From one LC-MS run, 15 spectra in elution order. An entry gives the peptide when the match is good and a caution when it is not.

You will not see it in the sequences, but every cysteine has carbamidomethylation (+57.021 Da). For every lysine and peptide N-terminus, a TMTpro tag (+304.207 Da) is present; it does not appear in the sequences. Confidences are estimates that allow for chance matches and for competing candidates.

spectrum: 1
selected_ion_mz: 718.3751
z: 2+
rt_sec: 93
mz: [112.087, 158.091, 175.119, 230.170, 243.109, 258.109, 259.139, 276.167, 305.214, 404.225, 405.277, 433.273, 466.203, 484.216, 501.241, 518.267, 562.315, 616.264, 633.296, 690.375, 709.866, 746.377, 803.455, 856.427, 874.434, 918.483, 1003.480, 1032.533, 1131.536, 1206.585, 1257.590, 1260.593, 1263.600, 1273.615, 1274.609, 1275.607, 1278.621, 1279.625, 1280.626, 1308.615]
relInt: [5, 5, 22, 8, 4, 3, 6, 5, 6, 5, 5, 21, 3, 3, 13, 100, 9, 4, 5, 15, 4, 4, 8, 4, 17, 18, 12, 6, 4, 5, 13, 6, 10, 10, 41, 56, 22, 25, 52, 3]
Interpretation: QEQIDNQTR (prob. 0.99)
Modified residues: only the fixed ones
Chemical formula: C52[13C]7H99N17[15N]2O22
Bond coverage: 8 of 8
Fragment ions: 112.09 immonium R-17; 158.09 y1-17; 175.12 y1; 243.11 int NQ; 258.11 int EQ; 259.14 y2-17; 276.17 y2; 305.21 cleaved tag; 404.23 y3; 405.28 a1; 433.27 b1; 501.24 y4-17; 518.27 y4; 562.32 b2; 616.26 y5-17; 633.30 y5; 690.38 b3; 709.87 precursor-17(2+); 746.38 y6; 803.46 b4; 856.43 y7-18; 874.43 y7; 918.48 b5; 1003.48 y8; 1032.53 b6

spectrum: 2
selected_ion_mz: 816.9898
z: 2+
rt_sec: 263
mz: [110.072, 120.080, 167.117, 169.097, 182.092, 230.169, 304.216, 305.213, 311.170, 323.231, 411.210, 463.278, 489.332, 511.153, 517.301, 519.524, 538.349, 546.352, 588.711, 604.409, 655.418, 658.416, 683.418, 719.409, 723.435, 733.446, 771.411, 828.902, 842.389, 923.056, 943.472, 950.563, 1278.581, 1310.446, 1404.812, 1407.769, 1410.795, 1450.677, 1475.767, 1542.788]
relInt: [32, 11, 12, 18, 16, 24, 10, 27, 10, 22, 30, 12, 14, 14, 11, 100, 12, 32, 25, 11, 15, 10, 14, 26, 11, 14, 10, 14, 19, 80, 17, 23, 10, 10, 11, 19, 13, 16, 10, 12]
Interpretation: ALGHPAMLSK (prob. 0.90)
Modified residues: only the fixed ones
Chemical formula: C61[13C]14H127N15[15N]4O18S
Bond coverage: 4 of 9
Fragment ions: 110.07 immonium H; 305.21 cleaved tag; 489.33 b2; 538.35 y2; 546.35 b3; 655.42 a4; 683.42 b4; 950.56 y6

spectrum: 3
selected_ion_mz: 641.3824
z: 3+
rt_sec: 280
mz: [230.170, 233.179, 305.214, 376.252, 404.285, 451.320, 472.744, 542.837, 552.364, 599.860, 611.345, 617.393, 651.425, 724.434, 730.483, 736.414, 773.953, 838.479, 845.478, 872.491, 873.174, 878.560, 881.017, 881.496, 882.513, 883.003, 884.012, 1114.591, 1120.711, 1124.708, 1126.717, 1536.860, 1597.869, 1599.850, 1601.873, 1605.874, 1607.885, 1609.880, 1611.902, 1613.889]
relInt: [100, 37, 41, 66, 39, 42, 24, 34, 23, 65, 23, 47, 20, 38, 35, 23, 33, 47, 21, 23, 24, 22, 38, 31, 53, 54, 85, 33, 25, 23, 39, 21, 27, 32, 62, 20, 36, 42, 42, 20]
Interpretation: AKFENLCK (prob. 0.99)
Modified residues: only the fixed ones
Chemical formula: C68[13C]21H147N15[15N]6O22S
Bond coverage: 6 of 7
Fragment ions: 305.21 cleaved tag; 376.25 b1; 451.32 y1; 542.84 b4(2+); 599.86 b5(2+); 611.35 y2; 724.43 y3; 736.41 b7(2+); 773.95 y7(2+); 838.48 y4; 1114.59 y6

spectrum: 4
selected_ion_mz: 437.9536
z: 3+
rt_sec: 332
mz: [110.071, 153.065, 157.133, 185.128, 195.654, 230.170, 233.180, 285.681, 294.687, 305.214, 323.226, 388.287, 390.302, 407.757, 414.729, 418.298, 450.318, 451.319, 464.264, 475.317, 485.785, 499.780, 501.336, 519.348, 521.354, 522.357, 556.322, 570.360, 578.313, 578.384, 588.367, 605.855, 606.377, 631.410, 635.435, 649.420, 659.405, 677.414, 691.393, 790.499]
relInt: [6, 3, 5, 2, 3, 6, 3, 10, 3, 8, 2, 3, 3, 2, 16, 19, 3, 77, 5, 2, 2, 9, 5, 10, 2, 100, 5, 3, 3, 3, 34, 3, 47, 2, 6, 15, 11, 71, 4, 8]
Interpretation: LTSAIAK (prob. 0.98)
Modified residues: only the fixed ones
Chemical formula: C47[13C]14H108N10[15N]4O16
Bond coverage: 6 of 6
Fragment ions: 157.13 int AI-28; 185.13 int AI; 305.21 cleaved tag; 390.30 a1; 418.30 b1; 451.32 y1; 501.34 b2-18; 519.35 b2; 522.36 y2; 578.38 a3; 588.37 b3-18; 606.38 b3; 635.44 y3; 649.42 a4; 659.41 b4-18; 677.41 b4; 790.50 b5

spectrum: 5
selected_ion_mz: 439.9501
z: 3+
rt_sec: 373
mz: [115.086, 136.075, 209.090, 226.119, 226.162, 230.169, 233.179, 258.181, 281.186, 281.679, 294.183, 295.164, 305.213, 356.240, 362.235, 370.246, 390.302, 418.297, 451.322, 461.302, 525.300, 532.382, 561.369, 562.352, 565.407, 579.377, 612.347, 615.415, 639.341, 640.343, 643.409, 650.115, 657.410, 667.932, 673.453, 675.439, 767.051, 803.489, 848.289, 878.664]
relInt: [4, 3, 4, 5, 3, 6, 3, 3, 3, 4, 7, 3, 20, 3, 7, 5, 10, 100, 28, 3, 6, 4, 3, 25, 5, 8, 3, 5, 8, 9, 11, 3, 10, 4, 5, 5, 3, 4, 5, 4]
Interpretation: no confident match

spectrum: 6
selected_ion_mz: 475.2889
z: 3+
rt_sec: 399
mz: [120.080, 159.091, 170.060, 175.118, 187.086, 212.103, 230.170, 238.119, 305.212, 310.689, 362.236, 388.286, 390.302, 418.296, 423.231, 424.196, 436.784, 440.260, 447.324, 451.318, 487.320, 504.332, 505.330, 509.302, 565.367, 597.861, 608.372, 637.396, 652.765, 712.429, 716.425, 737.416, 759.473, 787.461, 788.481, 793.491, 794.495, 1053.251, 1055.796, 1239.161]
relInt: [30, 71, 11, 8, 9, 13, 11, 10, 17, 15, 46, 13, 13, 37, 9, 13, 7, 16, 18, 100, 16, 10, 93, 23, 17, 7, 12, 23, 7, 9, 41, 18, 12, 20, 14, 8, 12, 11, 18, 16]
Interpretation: LSPNAWK (prob. 0.99)
Modified residues: only the fixed ones
Chemical formula: C54[13C]14H108N12[15N]4O16
Bond coverage: 5 of 6
Fragment ions: 159.09 immonium W; 212.10 int PN; 305.21 cleaved tag; 310.69 y2-17(2+); 390.30 a1; 418.30 b1; 451.32 y1; 487.32 b2-18; 505.33 b2; 637.40 y2; 712.43 precursor(2+); 716.43 b4; 787.46 b5

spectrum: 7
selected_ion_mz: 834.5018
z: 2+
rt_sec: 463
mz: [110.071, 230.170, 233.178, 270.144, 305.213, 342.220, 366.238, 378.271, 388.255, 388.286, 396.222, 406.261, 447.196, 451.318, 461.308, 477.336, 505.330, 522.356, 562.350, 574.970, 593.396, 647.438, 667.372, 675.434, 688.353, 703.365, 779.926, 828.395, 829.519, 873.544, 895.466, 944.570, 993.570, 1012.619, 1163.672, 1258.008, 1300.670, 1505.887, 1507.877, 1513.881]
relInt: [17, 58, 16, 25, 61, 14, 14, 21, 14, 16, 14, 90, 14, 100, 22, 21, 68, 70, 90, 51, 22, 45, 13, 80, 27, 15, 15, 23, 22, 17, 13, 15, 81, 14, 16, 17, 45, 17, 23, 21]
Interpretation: TVGLPTAMAAK (prob. 0.99)
Modified residues: only the fixed ones
Chemical formula: C62[13C]14H132N14[15N]4O20S
Bond coverage: 8 of 10
Fragment ions: 270.14 int PTA; 305.21 cleaved tag; 406.26 b1; 451.32 y1; 477.34 a2; 505.33 b2; 522.36 y2; 562.35 b3; 593.40 y3; 647.44 a4; 675.43 b4; 944.57 b7; 993.57 y7; 1163.67 y9

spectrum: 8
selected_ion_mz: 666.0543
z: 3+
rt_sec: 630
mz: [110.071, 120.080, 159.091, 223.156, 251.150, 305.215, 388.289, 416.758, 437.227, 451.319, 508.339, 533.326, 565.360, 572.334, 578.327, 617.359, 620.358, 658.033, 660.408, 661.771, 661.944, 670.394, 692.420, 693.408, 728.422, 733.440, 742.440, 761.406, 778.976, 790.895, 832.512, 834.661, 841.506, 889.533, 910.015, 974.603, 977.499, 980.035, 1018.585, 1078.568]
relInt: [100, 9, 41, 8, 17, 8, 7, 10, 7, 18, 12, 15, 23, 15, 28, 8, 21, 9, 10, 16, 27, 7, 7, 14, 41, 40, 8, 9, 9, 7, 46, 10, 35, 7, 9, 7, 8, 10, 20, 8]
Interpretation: EVSLVWHLYGGK (prob. 0.99)
Modified residues: only the fixed ones
Chemical formula: C82[13C]14H148N18[15N]4O23
Bond coverage: 10 of 11
Fragment ions: 110.07 immonium H; 159.09 immonium W; 223.16 int HL-28; 251.15 int HL; 305.22 cleaved tag; 437.23 int WHL; 451.32 y1; 508.34 y2; 533.33 b2; 565.36 y3; 578.33 b7(2+); 620.36 b3; 728.42 y4; 733.44 b4; 832.51 b5; 841.51 y5; 1018.59 b6

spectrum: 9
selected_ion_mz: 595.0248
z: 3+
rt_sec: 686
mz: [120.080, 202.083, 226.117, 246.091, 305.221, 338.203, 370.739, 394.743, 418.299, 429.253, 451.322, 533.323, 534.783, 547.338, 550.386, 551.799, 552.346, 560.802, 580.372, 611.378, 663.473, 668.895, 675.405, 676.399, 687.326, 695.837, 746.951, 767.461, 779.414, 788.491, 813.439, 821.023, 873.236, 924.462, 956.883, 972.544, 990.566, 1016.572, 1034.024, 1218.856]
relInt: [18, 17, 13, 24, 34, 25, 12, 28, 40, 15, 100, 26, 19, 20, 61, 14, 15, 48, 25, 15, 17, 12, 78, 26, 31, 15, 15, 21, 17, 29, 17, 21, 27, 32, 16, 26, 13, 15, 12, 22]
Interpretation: IEQLSNMIVK (prob. 0.99)
Modified residues: only the fixed ones
Chemical formula: C67[13C]14H141N15[15N]4O22S
Bond coverage: 7 of 9
Fragment ions: 418.30 b1; 451.32 y1; 547.34 b2; 550.39 y2; 663.47 y3; 675.41 b3; 788.49 b4; 972.54 b6-17

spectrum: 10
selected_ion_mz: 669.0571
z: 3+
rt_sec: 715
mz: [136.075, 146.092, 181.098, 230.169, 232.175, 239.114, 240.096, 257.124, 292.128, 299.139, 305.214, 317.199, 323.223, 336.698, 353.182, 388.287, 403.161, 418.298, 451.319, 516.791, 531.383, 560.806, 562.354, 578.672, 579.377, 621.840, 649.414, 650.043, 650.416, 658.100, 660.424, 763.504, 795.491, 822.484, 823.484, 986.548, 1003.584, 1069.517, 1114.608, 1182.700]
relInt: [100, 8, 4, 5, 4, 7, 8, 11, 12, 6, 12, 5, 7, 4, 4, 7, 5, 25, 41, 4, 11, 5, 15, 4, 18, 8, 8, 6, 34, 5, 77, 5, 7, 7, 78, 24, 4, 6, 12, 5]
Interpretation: LIEYYQQLAQK (prob. 0.99)
Modified residues: only the fixed ones
Chemical formula: C81[13C]14H151N17[15N]4O25
Bond coverage: 10 of 10
Fragment ions: 136.08 immonium Y; 257.12 int QQ; 292.13 int YQ; 305.21 cleaved tag; 317.20 y3-17(2+); 418.30 b1; 451.32 y1; 531.38 b2; 562.35 y2-17; 579.38 y2; 650.42 y3; 660.42 b3; 763.50 y4; 795.49 a4; 823.48 b4; 986.55 b5; 1114.61 b6

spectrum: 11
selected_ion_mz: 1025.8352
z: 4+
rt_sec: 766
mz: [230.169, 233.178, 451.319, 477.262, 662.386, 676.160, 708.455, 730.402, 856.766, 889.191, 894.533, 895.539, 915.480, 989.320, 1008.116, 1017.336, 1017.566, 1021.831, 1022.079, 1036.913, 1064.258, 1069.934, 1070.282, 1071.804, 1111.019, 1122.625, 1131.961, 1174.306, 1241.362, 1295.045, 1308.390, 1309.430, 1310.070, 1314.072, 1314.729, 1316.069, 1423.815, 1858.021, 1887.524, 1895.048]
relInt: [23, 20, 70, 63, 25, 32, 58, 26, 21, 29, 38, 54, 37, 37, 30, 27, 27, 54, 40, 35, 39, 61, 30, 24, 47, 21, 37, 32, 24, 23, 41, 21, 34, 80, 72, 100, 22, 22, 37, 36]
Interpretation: GDGPVQGIINFEQKESNGPVKVWGSIK (prob. 0.60) or something unlisted (prob. 0.40)
Fragment ions: 451.32 y1; 477.26 b2; 708.46 y4; 730.40 b5; 894.53 y5; 915.48 b7

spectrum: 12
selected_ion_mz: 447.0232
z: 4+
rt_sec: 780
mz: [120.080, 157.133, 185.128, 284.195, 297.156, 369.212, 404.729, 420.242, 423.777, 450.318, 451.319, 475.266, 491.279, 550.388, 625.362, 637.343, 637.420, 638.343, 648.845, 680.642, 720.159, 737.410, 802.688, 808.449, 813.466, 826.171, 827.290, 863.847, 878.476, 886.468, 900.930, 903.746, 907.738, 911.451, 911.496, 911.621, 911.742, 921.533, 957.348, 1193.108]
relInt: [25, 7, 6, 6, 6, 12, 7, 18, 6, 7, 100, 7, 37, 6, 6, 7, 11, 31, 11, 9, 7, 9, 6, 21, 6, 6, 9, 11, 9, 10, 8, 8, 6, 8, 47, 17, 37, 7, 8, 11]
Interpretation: DAFVAIVQSVK (prob. 0.99)
Modified residues: only the fixed ones
Chemical formula: C70[13C]14H139N15[15N]4O22
Bond coverage: 9 of 10
Fragment ions: 120.08 immonium F; 157.13 int AI-28; 185.13 int AI; 284.20 int VAI; 420.24 b1; 423.78 y5-18(2+); 451.32 y1; 491.28 b2; 550.39 y2; 637.42 y3; 638.34 b3; 737.41 b4; 808.45 b5; 921.53 b6

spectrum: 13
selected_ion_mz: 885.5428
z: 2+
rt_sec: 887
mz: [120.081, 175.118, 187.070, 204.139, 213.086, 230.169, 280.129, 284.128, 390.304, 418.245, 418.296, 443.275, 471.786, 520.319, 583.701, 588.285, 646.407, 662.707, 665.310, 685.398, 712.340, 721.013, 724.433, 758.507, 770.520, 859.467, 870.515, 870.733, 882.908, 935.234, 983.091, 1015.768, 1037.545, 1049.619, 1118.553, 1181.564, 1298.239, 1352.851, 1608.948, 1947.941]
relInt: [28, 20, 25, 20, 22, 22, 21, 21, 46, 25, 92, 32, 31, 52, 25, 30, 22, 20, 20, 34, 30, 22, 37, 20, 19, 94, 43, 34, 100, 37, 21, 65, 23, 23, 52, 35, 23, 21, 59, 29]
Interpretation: LPAEVAGLSQVLLR (prob. 0.60) or something unlisted (prob. 0.40)
Fragment ions: 175.12 y1; 390.30 a1; 418.30 b1; 443.28 y8(2+)

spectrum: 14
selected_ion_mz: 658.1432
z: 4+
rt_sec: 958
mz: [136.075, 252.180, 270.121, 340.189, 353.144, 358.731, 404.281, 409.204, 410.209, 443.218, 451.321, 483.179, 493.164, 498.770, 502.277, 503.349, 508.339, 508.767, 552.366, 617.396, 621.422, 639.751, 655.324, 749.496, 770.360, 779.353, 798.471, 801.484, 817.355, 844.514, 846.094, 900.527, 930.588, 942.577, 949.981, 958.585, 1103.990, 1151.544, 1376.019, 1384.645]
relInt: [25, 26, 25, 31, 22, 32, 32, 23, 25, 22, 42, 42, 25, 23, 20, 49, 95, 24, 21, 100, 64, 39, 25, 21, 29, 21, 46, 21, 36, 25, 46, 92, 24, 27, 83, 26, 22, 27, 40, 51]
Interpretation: VVNVELPIEANLVWQLGK (prob. 0.90)
Modified residues: only the fixed ones
Chemical formula: C110[13C]14H203N25[15N]4O32
Bond coverage: 7 of 17
Fragment ions: 404.28 b1; 451.32 y1; 503.35 b2; 508.34 y2; 617.40 b3; 621.42 y3; 930.59 a6; 958.59 b6

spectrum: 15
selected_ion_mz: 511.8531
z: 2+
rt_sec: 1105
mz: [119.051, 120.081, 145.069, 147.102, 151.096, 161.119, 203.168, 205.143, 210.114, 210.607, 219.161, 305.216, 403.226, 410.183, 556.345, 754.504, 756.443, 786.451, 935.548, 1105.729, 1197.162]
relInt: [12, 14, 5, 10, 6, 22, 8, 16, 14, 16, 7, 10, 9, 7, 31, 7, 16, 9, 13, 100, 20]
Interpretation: none found

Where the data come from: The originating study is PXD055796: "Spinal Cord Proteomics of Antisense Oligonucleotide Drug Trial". Species of origin: Homo sapiens. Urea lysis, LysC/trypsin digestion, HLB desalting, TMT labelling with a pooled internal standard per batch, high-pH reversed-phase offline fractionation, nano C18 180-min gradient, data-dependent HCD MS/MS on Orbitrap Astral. The enzyme used for digestion was trypsin. The instrument was Orbitrap Astral, and the fragmentation method was HCD.